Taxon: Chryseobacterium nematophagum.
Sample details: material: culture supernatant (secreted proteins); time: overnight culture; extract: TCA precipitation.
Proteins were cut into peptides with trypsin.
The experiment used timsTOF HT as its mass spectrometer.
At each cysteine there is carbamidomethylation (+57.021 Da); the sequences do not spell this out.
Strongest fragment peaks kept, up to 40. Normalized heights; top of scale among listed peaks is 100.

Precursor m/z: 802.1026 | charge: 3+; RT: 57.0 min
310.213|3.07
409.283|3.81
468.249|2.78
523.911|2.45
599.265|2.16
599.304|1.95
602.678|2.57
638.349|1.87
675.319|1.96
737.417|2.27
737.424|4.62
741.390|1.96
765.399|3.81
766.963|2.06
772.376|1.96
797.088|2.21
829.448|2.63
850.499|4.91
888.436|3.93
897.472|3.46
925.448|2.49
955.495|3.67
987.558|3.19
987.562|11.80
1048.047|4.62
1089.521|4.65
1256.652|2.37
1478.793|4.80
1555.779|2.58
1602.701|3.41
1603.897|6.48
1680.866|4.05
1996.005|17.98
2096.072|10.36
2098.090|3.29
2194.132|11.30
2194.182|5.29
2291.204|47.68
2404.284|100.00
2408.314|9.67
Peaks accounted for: 468.249 is y4, 638.349 is y6, 737.417 is y7, 850.499 is y8, 987.562 is y9, 1478.793 is y13, 1680.866 is y15, 897.472 is y16(2+), 1996.005 is y18, 1048.047 is y19(2+), 2194.132 is y20, 2291.204 is y21, 310.213 is b3, 409.283 is b4, 2404.284 is precursor
Matches:
1. IPVVSDLSDYQTVHLVGLSFSK (confident, 99%)
Modified residues: none; Chemical formula: C110H174N26O34; Calculated monoisotopic mass: 2403.2686 Da; Mass error: +7.2 ppm; Explained intensity: 71%; Bonds covered: 12 of 21; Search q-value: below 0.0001; Order taken from the database: S5-D6, S8-D9, Y10-V13, G17-L18, S19-K22